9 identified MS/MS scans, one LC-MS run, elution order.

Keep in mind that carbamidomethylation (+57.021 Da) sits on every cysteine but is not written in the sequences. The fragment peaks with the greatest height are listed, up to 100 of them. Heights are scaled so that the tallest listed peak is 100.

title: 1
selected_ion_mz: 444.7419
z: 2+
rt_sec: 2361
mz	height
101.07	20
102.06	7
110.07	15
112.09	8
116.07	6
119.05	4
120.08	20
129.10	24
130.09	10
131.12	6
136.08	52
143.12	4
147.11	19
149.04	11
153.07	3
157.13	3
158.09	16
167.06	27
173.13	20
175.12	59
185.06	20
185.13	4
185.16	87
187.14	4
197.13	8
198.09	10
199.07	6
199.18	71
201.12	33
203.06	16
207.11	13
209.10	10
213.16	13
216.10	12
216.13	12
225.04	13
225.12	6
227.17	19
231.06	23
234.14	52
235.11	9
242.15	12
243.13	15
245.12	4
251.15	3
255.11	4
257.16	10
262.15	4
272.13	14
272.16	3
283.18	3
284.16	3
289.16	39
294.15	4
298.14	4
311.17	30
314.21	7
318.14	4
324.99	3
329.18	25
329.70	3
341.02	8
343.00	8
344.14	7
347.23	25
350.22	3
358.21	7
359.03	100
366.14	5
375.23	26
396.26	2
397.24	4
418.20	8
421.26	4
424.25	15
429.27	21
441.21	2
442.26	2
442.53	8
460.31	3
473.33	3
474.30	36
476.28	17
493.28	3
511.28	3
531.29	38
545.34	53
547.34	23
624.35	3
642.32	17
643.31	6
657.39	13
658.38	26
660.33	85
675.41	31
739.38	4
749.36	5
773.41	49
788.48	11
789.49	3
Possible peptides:
- DDLAVTVR (fairly high)
Molecular formula: C37H65N11O14
Precursor mass error: -2.2 ppm
Neutral mass: 887.469 Da
Fragment assignments: 175.12: y1, 545.34: y5, 474.30: y4, 375.23: y3, 231.06: b2, 203.06: a2, 158.09: y1-NH3, 257.16: y2-NH3, 112.09: imm(R-NH3), 358.21: y3-NH3, 344.14: b3
Another precursor seems to contribute: VLQSIISK (2+, m/z 444.28): 147.11: y1, 213.16: b2, 234.14: y2, 347.23: y3, 460.31: y4, 547.34: y5, 675.41: y6, 788.48: y7

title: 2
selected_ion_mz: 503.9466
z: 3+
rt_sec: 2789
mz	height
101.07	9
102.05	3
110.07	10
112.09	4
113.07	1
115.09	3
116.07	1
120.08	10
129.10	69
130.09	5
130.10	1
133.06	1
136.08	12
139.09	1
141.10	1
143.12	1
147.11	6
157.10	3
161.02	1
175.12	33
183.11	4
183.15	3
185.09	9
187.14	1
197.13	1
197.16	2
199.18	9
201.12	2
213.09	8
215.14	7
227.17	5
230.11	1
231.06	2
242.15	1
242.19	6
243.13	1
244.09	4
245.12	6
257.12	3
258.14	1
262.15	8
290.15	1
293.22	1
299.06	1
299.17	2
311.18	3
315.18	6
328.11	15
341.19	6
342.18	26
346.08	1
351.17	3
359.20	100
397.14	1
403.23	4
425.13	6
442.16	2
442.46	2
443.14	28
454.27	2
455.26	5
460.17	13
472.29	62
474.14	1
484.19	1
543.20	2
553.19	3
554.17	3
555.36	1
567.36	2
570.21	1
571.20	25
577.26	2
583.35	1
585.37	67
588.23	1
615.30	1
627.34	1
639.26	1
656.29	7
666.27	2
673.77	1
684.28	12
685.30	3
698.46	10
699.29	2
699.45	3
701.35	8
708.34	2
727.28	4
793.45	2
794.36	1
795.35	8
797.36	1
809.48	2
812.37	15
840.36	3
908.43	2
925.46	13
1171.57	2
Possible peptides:
- LKPDDDQLLLPSR (high)
Molecular formula: C66H112N18O22
Precursor mass error: -1.2 ppm
Neutral mass: 1508.818 Da
Fragment assignments: 359.20: y3, 585.37: y5, 472.29: y4, 175.12: y1, 443.14: internal PDDD, 342.18: y3-NH3, 571.20: internal PDDDQ, 328.11: internal PDD, 812.37: b7, 925.46: b8, 684.28: internal PDDDQL, 698.46: y6, 199.18: internal LL-CO, 185.09: internal PS, 101.07: imm(Q), 795.35: b7-NH3, 213.09: internal PD, 262.15: y2, 341.19: y3-H2O, 245.12: y2-NH3, 242.19: b2, 455.26: y4-NH3, 227.17: internal LL, 244.09: internal DQ, 112.09: imm(R-NH3), 157.10: internal PS-CO, 567.36: y5-H2O, 908.43: b8-NH3, 809.48: y7-NH3, 231.06: internal DD, 454.27: y4-H2O, 794.36: b7-H2O, 242.15: internal QL, 346.08: internal DDD

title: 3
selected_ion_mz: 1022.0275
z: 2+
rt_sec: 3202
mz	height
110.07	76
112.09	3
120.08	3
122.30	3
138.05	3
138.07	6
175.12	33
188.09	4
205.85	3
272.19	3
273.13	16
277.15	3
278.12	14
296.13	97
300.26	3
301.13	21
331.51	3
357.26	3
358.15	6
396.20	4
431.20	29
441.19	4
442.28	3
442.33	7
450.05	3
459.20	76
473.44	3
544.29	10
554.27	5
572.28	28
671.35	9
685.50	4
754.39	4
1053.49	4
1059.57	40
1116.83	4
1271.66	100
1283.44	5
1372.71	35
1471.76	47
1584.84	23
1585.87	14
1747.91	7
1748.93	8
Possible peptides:
- TGHYIVTPDNGTLTLVADR (fairly high)
Molecular formula: C89H143N25O30
Precursor mass error: -1.4 ppm
Neutral mass: 2042.040 Da
Fragment assignments: 1271.66: y12, 296.13: b3, 110.07: imm(H), 459.20: b4, 1471.76: y14, 1059.57: y10, 1372.71: y13, 175.12: y1, 431.20: a4, 572.28: b5, 1584.84: y15, 301.13: internal HY, 273.13: internal HY-CO, 278.12: b3-H2O, 544.29: a5, 671.35: b6, 1747.91: y16, 358.15: internal GHY, 554.27: b5-H2O, 754.39: b7-H2O, 441.19: b4-H2O, 277.15: internal YI, 112.09: imm(R-NH3)

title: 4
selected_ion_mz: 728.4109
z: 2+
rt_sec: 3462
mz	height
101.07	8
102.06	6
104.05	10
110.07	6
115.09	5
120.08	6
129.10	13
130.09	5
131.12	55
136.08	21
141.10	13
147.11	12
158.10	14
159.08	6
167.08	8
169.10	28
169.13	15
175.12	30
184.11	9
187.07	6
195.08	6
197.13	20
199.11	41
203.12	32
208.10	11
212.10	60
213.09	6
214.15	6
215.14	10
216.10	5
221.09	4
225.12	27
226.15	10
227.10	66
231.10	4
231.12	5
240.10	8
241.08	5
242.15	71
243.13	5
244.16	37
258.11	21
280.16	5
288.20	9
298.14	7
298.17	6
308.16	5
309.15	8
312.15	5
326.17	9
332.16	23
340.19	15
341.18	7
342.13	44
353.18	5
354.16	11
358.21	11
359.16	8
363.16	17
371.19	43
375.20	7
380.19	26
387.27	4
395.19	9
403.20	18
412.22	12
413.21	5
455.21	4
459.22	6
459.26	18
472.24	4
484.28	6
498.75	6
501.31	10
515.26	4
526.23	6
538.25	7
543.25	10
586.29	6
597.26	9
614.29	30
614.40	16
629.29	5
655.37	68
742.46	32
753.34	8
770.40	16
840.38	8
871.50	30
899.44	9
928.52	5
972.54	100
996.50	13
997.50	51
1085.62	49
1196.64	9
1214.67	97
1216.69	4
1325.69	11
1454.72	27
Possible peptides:
- LQEITEQLNVLR (high)
Molecular formula: C63H110N18O21
Precursor mass error: -1.4 ppm
Neutral mass: 1454.807 Da
Fragment assignments: 972.54: y8, 1214.67: y10, 242.15: b2, 1085.62: y9, 371.19: b3, 742.46: y6, 871.50: y7, 175.12: y1, 225.12: b2-NH3, 614.40: y5, 354.16: b3-NH3, 1325.69: y11-NH3, 501.31: y4, 288.20: y2, 101.07: imm(Q), 359.16: internal TEQ, 102.06: imm(E), 214.15: a2, 353.18: b3-H2O, 387.27: y3, 472.24: internal QEIT
Another precursor seems to contribute: MVPNPAYAPELPEDPVTNPK (3+, m/z 727.03): 147.11: y1, 231.12: b2, 244.16: y2, 358.21: y3, 459.26: y4, 655.37: y6, 770.40: y7, 996.50: y9

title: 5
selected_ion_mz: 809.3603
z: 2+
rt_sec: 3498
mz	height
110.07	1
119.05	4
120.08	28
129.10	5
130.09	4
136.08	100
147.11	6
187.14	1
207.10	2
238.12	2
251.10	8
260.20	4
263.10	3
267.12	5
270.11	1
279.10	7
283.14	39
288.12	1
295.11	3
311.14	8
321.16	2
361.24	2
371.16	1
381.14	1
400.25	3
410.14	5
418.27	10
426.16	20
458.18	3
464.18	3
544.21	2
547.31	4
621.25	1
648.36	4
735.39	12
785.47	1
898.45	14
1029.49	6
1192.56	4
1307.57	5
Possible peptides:
- YFDYMYSTEGTLK (high)
Molecular formula: C75H104N14O24S
Precursor mass error: -0.5 ppm
Neutral mass: 1616.706 Da
Fragment assignments: 136.08: imm(Y), 283.14: a2, 120.08: imm(F), 426.16: b3, 898.45: y8, 735.39: y7, 418.27: y4, 311.14: b2, 251.10: internal YS, 279.10: internal DY, 1029.49: y9, 147.11: y1, 267.12: internal YM-CO, 410.14: internal DYM, 1307.57: y11, 129.10: y1-H2O, 648.36: y6, 547.31: y5, 260.20: y2, 130.09: y1-NH3, 1192.56: y10, 400.25: y4-H2O, 295.11: internal YM, 263.10: internal FD, 361.24: y3, 288.12: internal TEG, 270.11: internal TEG-H2O

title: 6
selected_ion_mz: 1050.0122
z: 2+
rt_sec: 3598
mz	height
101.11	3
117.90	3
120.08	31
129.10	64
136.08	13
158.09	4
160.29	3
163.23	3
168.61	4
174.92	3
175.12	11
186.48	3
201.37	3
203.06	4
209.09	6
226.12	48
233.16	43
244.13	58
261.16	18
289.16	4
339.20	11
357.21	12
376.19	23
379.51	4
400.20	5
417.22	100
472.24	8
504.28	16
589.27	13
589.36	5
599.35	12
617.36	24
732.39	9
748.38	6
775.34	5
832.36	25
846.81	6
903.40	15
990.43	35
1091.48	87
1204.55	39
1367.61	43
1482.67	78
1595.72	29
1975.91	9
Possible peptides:
- FIDKIDYITSAGWGDGAGGR (high)
Molecular formula: C94H139N25O30
Precursor mass error: -1.0 ppm
Neutral mass: 2098.010 Da
Fragment assignments: 417.22: y5, 1091.48: y12, 1482.67: y15, 244.13: internal DK, 233.16: a2, 1367.61: y14, 1204.55: y13, 990.43: y11, 120.08: imm(F), 1595.72: y16, 832.36: y9, 617.36: b5, 376.19: b3, 261.16: b2, 504.28: b4, 903.40: y10, 589.27: y7, 136.08: imm(Y), 357.21: internal IDK, 599.35: b5-H2O, 175.12: y1, 732.39: b6, 472.24: internal DKID, 775.34: y8, 400.20: y5-NH3, 158.09: y1-NH3, 289.16: y3

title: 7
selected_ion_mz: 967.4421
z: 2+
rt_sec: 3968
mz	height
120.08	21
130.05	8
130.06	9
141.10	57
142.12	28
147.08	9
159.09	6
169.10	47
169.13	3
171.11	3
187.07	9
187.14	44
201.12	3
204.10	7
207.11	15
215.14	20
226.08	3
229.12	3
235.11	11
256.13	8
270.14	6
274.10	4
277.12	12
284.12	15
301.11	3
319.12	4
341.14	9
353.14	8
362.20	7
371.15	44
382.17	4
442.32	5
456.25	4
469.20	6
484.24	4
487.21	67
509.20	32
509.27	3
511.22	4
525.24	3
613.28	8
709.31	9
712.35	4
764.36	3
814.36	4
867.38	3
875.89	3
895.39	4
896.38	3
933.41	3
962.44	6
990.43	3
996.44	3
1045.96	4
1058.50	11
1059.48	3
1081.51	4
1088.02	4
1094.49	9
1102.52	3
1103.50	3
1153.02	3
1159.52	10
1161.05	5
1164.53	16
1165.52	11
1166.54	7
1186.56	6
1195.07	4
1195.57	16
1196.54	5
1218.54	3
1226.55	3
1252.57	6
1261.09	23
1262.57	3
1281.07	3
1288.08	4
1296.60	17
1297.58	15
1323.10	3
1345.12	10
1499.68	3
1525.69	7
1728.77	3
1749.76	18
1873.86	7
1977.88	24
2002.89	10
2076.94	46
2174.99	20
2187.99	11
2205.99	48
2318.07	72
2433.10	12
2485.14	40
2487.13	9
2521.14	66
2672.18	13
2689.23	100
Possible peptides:
- SFFEVENIGESDAFSQK (fairly high)
Molecular formula: C86H124N20O31
Precursor mass error: -2.3 ppm
Neutral mass: 1932.870 Da
Fragment assignments: 120.08: imm(F), 1195.57: y11, 207.11: a2, 235.11: b2, 362.20: y3, 382.17: b3, 511.22: b4, 1081.51: y10, 764.36: y7-H2O, 509.27: y4

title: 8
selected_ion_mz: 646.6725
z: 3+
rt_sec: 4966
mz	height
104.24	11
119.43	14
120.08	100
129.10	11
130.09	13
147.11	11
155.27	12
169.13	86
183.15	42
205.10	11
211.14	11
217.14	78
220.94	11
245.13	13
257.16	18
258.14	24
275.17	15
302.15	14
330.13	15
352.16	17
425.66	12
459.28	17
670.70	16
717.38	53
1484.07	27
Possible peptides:
- LMGFFPITNSLEEALQK (fairly high)
Molecular formula: C89H140N20O26S
Precursor mass error: -0.6 ppm
Neutral mass: 1936.996 Da
Fragment assignments: 120.08: imm(F), 217.14: a2, 717.38: y6, 183.15: internal PI-CO, 258.14: y2-NH3, 257.16: y2-H2O, 352.16: internal GFF, 275.17: y2, 330.13: internal EEA, 302.15: b3, 130.09: y1-NH3, 245.13: b2, 211.14: internal PI, 129.10: y1-H2O, 205.10: internal GF, 147.11: y1

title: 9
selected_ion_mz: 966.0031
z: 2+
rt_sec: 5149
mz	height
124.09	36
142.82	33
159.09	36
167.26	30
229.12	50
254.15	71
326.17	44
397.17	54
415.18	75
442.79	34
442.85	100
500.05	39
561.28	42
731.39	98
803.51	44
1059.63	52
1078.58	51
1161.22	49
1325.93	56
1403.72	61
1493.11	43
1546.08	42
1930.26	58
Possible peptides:
- EGIDLPEVSFIGILDADK (fairly high)
Molecular formula: C87H139N19O30
Precursor mass error: -1.0 ppm
Neutral mass: 1929.992 Da
Fragment assignments: 731.39: y7, 415.18: b4, 1403.72: y13, 397.17: b4-H2O, 1078.58: y10, 326.17: internal DLP, 561.28: y5

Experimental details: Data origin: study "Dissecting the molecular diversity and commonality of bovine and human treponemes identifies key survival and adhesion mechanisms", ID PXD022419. The sample: material: cell pellet. Digest: trypsin. Measurements were performed with Q Exactive as the instrument.